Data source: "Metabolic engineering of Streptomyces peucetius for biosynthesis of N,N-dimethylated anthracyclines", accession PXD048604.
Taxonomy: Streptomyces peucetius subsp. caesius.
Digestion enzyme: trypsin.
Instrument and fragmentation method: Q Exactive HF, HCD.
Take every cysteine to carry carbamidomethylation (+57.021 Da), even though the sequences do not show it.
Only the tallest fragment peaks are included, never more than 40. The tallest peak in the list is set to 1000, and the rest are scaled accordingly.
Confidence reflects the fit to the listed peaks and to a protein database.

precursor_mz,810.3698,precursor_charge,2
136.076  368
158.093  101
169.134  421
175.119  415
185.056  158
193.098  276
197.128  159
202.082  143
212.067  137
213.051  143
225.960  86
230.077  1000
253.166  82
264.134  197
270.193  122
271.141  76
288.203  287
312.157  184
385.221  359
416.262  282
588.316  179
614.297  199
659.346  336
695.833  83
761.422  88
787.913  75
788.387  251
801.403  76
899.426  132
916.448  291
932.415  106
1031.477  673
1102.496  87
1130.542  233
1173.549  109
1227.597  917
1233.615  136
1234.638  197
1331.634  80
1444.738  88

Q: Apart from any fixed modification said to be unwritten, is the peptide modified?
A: None to report.

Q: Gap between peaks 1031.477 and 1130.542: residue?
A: They sit 99.065 apart, and that matches valine (V) (residue mass 99.068).

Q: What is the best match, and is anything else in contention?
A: DNYPVDQEAGDQIR
Match confidence: near certain, 99%

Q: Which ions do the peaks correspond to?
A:
imm(Y) 136.076
y1-17 158.093
int(PV-28) 169.134
y1 175.119
int(PV) 197.128
a2 202.082
b2-18 212.067
b2-17 213.051
b2 230.077
y2-18 270.193
y2 288.203
int(PVD) 312.157
y3 416.262
y5 588.316
y11(2+) 614.297
y6 659.346
y12(2+) 695.833
y7 788.387
y8-17 899.426
y8 916.448
y9 1031.477
y10 1130.542
y11 1227.597

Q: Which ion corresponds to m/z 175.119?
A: The signal at m/z 175.119 is annotated y1: the last residue (R), charge 1+.

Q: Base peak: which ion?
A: The ion b2 accounts for m/z 230.077: the first 2 residues (DN), charge 1+.